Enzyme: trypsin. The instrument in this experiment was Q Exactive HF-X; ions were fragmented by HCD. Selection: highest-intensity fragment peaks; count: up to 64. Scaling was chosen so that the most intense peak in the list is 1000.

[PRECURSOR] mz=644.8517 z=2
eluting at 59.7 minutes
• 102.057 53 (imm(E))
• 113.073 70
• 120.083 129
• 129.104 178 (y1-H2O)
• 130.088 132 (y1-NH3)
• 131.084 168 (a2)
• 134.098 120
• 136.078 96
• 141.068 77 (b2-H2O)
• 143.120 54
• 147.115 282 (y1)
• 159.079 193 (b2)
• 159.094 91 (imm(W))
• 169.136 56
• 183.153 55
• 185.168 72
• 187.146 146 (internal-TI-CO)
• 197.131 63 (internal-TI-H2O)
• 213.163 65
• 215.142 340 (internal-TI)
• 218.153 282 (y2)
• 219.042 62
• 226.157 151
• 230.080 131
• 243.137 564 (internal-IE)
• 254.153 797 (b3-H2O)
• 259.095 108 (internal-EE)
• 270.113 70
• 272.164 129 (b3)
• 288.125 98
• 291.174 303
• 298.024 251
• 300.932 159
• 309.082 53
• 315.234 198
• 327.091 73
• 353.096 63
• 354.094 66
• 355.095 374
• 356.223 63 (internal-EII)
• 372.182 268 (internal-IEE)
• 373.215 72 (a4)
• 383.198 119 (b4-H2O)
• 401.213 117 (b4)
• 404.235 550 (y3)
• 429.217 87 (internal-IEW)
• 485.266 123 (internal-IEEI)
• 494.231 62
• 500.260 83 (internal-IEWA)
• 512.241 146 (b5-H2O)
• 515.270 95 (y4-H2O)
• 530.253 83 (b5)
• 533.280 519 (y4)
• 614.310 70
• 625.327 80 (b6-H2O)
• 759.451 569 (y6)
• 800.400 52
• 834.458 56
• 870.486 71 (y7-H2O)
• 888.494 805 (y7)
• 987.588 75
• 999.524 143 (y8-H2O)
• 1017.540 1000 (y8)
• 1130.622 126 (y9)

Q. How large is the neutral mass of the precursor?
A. Mass (neutral) 1287.689 Da, computed as (m/z − 1.00728) × 2.

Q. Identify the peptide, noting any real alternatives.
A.
#1 GTIEEIIEWAK | 99%